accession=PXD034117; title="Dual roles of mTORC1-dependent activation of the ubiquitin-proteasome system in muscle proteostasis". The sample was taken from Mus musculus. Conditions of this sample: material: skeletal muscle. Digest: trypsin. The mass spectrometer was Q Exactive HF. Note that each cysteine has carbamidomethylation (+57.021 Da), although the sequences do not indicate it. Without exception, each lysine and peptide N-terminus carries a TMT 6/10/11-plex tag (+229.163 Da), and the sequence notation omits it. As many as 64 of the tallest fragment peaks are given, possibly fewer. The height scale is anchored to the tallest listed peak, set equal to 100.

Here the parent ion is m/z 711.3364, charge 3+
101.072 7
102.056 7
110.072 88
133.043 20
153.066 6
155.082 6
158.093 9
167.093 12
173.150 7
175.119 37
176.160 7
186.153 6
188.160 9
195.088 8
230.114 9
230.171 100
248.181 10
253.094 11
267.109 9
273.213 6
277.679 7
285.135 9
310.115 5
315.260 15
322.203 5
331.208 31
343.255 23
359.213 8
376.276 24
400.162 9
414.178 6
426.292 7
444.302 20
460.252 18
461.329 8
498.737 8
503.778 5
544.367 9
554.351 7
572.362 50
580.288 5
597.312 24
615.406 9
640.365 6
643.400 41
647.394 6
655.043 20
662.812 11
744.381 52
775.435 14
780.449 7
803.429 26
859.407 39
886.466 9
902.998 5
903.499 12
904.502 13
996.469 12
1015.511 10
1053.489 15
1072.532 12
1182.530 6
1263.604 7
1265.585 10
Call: ITQACM[+15.9949]EGHDFHEGVR
P(correct): 0.99
Modifications: oxidation on M6; Chemical formula: C86[13C]4H139N26[15N]O29S2; Mass error: +4.5 ppm; Share of listed intensity explained: 79%; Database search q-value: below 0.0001; Observed mass: 2130.987 Da; Residues whose order the peaks leave open: G14-V15
Peak assignments: 230.17 (whole tag) | 110.07 (imm H) | 744.38 (y6) | 572.36 (b3) | 643.40 (b4) | 859.41 (y7) | 175.12 (y1) | 331.21 (y3) | 803.43 (b5) | 597.31 (y5) | 343.26 (b1) | 133.04 (imm C(cam)) | 444.30 (b2) | 460.25 (y4) | 1053.49 (y9) | 315.26 (a1) | 775.44 (a5) | 996.47 (y8) | 1072.53 (b8-64) | 167.09 (int(GH-28)) | 253.09 (int(HD)) | 1015.51 (b7-64) | 267.11 (int(HE)) | 615.41 (a4) | 230.11 (int(TQ)) | 400.16 (int(HDF)) | 158.09 (y1-17) | 285.14 (int(FH)) | 544.37 (a3) | 886.47 (b6-64) | 195.09 (int(GH)) | 498.74 (y8(2+)) | 102.06 (imm E) | 101.07 (imm Q) | 554.35 (b3-18) | 426.29 (b2-18) | 1182.53 (y10) | 414.18 (int(FHE)) | 310.12 (int(GHD)) | 580.29 (y5-17)